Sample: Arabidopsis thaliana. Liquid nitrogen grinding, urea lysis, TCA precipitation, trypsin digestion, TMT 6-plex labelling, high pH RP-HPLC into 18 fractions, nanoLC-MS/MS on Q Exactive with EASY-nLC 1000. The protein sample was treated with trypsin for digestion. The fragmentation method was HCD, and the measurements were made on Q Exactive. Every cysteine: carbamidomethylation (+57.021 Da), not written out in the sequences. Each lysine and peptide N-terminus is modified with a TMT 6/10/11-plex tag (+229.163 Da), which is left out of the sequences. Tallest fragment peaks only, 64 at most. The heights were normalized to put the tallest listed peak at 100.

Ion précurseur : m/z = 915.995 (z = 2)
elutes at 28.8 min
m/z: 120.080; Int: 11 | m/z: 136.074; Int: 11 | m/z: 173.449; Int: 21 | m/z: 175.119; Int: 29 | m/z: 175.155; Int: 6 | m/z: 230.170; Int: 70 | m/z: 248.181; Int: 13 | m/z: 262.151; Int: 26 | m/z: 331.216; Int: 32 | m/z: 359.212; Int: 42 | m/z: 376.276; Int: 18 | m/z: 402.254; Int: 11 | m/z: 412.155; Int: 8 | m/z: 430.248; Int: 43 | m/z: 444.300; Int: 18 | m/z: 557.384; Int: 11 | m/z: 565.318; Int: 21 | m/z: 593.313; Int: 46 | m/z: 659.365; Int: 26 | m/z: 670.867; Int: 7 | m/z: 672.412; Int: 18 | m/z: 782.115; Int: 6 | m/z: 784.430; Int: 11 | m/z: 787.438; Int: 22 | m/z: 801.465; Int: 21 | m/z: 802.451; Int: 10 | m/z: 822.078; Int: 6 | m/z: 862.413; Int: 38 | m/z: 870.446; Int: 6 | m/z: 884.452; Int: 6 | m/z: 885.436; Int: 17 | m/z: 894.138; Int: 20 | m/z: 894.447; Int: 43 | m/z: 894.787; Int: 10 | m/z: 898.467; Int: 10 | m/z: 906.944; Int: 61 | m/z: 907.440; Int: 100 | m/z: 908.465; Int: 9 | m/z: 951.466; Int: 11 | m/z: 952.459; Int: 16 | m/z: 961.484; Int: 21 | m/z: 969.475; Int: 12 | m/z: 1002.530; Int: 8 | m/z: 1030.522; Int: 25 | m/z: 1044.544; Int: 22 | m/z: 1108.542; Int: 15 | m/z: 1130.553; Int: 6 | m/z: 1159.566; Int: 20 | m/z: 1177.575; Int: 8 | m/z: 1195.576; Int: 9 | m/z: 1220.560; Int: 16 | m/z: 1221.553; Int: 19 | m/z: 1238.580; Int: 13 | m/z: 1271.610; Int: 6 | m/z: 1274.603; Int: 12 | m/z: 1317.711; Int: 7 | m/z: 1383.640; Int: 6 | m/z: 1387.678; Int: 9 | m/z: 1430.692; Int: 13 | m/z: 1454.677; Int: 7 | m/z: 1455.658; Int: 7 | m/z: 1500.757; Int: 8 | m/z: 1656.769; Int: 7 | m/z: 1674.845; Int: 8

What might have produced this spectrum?
TLIDDENPPVSFVR - 0.99

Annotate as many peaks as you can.
120.08,Imm-F
175.12,y1
230.17,tag ion
331.22,b1
444.30,b2
557.38,b3
672.41,b4
784.43,y7-17
787.44,b5
801.47,y7
898.47,b6-18
1002.53,a7
1030.52,b7
1044.54,y9
1159.57,y10
1274.60,y11
1387.68,y12
1500.76,y13

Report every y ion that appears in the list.
y1, y7, y9, y10, y11, y12 and y13.